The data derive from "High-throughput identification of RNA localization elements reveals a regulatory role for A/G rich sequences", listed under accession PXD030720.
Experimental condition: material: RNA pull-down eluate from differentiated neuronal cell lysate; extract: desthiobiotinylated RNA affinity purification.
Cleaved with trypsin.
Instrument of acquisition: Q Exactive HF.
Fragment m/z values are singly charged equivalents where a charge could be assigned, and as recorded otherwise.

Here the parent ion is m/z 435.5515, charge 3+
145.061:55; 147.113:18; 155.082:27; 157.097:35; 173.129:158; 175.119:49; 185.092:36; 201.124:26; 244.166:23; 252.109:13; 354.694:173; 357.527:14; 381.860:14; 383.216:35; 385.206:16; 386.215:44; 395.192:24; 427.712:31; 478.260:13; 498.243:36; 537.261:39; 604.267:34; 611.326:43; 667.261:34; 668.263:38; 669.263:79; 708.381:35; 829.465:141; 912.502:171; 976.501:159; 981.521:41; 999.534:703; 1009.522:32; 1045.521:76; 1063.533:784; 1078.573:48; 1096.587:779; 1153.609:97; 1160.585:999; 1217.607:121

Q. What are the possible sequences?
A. {"SGPSM[Oxidation]SSLRPNR": "99%"}

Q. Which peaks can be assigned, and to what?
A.
mz,ion
1160.585,y10
1063.533,y9
1096.587,y10-CH4SO
999.534,y9-CH4SO
912.502,y8-CH4SO
976.501,y8
173.129,internal SL-CO
829.465,y7
1217.607,y11
1153.609,y11-CH4SO
1045.521,y9-H2O
145.061,b2
175.119,y1
386.215,y3
185.092,internal PS
157.097,internal PS-CO
155.082,internal GP
201.124,internal SL

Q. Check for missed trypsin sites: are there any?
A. No, none.

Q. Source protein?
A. Isoform 3 of Elongation factor 1-delta (Eef1d, P57776-3), residues 367 to 378; number of other genes with the same peptide: 1.